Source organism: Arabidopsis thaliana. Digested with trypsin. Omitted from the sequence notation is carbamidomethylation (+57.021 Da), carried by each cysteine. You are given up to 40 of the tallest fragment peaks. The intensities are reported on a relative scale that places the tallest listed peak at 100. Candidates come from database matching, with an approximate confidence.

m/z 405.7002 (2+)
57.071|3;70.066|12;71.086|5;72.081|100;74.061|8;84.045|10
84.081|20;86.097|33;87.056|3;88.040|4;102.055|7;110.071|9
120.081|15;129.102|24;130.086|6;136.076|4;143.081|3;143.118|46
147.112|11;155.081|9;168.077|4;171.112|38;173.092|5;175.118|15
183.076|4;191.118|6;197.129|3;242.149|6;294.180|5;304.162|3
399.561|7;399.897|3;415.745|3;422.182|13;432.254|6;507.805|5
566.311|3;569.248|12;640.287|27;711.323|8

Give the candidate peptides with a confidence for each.
VAAFSCR - 0.99

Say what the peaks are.
72.081 [imm. V] | 143.118 [a(2)+] | 171.112 [b(2)+] | 640.287 [y(5)+] | 175.118 [y(1)+] | 120.081 [imm. F] | 422.182 [y(3)+] | 569.248 [y(4)+] | 711.323 [y(6)+] | 242.149 [b(3)+] | 143.081 [int. AA]

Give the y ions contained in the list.
y1, y3, y4, y5 and y6.

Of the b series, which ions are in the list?
b2 and b3.